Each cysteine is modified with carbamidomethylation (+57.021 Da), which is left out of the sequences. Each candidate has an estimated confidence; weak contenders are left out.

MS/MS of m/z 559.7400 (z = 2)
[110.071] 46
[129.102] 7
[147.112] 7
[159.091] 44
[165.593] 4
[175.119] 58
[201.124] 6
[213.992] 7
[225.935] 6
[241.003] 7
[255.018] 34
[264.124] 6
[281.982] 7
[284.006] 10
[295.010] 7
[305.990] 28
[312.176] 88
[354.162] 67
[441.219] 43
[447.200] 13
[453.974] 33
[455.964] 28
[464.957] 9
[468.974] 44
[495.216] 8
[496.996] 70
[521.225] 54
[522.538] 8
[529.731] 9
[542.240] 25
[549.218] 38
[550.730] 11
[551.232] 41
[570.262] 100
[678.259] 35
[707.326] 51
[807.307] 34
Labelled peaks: 175.119: y1; 312.176: y2; 441.219: y3; 570.262: y4; 707.326: y5; 354.162: y5++; 447.200: y6++; 549.218: b4; 678.259: b5; 807.307: b6; 495.216: y7-H2O++; 521.225: a4; 550.730: precursor-H2O++; 551.232: precursor-NH3++; 110.071: imm(H); 159.091: imm(W)
Proposed peptide: (pyro)-QNWHEEHR - very strong, 99%
Elemental formula: C48H63N17O15 | Cleavages seen: 6 of 7 | Protein match: Radixin (RDX, P35241) | Protein positions: 173-180 | Species: Homo sapiens

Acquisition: The sample material stems from Homo sapiens. How were the ions fragmented? By HCD.